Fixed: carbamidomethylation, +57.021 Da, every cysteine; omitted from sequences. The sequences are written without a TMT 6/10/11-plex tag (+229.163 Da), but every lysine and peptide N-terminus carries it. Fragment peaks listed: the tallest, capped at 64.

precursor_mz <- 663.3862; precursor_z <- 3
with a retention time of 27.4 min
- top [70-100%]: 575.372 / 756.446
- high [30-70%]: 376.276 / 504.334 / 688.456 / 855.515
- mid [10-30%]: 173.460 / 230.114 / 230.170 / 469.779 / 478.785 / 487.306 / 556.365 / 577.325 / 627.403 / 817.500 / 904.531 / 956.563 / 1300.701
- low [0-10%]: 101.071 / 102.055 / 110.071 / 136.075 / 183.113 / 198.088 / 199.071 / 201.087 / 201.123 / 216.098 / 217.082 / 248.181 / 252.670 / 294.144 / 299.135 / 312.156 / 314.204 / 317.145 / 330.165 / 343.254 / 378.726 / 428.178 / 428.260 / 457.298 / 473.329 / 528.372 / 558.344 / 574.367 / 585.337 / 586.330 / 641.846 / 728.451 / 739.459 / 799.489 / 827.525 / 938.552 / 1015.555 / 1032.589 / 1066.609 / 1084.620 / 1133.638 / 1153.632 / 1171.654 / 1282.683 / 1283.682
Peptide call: LNVAEVTQSEIAQK
Estimated probability: 99%
Not ruled out: nothing close
Modifications: only the fixed ones
Calculated monoisotopic mass: 1987.1356 Da
Precursor error: +0.6 ppm
Bonds covered: 13 of 13
Protein match: Alpha-parvin (PARVA, Q9NVD7)
Residues: 141-154
Protein's organism: Homo sapiens
Observed mass: 1987.137 Da
Residues the ladder does not order: none
Assignments: y1 +K at 376.276, y2 +Q at 504.334, y2²⁺ at 252.670, y3 +A at 575.372, y4 +I at 688.456, y5 +E at 817.500, y6 +S at 904.531, y7 +Q at 1032.589, y8 +T at 1133.638, b1 +L at 343.254, b2 +N at 457.298, b3 +V at 556.365, b4 +A at 627.403, b5 +E at 756.446, b6 +V at 855.515, b7 +T at 956.563, b8 +Q at 1084.620, b9 +S at 1171.654, b10 +E at 1300.701, y2-NH3 at 487.306, y3-NH3 at 558.344, y5-H2O at 799.489, y7-NH3 at 1015.555, b7-H2O at 938.552, b8-H2O at 1066.609, b9-H2O at 1153.632, b10-H2O at 1282.683, a3 at 528.372, a5 at 728.451, a6 at 827.525, internal VT-H2O at 183.113, internal QS-H2O at 198.088, internal SE-H2O at 199.071, internal AE at 201.087, internal VT at 201.123, internal QS at 216.098, internal SE at 217.082, internal TQ at 230.114, internal TQS-H2O at 299.135, internal EVT-H2O at 312.156, internal TQS at 317.145, internal EVT at 330.165, imm. Q at 101.071, imm. E at 102.055, tag ion at 230.170, b10-H2O+i at 1283.682

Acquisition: Biological source: Homo sapiens. Conditions of this sample: material: sperm from semen; clinical group: normal. Digestion enzyme: trypsin. How were the spectra acquired? On Orbitrap Fusion, using HCD.